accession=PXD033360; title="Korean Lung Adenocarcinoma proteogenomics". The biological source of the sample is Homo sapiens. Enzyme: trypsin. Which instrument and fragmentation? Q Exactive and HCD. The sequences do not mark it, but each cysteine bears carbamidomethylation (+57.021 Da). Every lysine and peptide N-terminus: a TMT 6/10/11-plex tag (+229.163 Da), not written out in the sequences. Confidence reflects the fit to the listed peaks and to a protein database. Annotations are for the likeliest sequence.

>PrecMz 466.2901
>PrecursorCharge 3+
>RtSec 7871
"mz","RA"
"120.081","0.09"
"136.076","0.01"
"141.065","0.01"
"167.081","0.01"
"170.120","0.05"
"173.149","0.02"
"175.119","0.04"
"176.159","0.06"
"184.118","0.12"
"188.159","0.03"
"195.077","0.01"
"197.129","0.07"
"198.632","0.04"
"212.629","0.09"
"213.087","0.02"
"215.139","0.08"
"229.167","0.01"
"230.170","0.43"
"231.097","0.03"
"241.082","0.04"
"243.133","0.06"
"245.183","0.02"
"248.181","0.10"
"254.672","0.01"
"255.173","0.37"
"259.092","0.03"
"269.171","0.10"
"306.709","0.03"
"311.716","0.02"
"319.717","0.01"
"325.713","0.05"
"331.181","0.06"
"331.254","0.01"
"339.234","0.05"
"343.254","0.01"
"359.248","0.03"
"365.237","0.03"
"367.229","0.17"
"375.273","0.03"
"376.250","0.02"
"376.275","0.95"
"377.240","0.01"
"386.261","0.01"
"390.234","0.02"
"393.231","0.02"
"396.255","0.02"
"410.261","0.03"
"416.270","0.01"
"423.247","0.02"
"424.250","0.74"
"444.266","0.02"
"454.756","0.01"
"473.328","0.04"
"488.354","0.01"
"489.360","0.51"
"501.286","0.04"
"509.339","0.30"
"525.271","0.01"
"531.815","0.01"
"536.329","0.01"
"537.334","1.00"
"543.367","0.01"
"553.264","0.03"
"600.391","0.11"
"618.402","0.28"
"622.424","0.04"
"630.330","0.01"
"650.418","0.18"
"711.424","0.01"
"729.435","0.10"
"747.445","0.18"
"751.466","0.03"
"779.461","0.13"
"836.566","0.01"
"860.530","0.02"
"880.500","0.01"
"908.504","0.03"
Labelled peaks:
537.334 b3
376.275 y1
424.250 b2
489.360 y2
230.170 intact tag
509.339 a3
618.402 y3
747.445 y4
650.418 b4
367.229 b1
779.461 b5
184.118 b1^2
600.391 y3-H2O
729.435 y4-H2O
269.171 b3^2
212.629 b2^2
215.139 int(LE-CO)
243.133 int(LE)
325.713 b4^2
339.234 a1
241.082 int(EE-H2O)
622.424 a4
259.092 int(EE)
231.097 int(EE-CO)
359.248 y1-NH3
908.504 b6
751.466 a5
860.530 y5
396.255 a2
245.183 y2^2
390.234 b5^2
454.756 b6^2
Assignment: HGLLEELK (confidence 99%)
Modified residues: only the fixed ones; Elemental formula: C58[13C]8H111N13[15N]2O17; Mass error: -0.5 ppm; Backbone bonds with an ion: 7 of 7; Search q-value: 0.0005; Species: Homo sapiens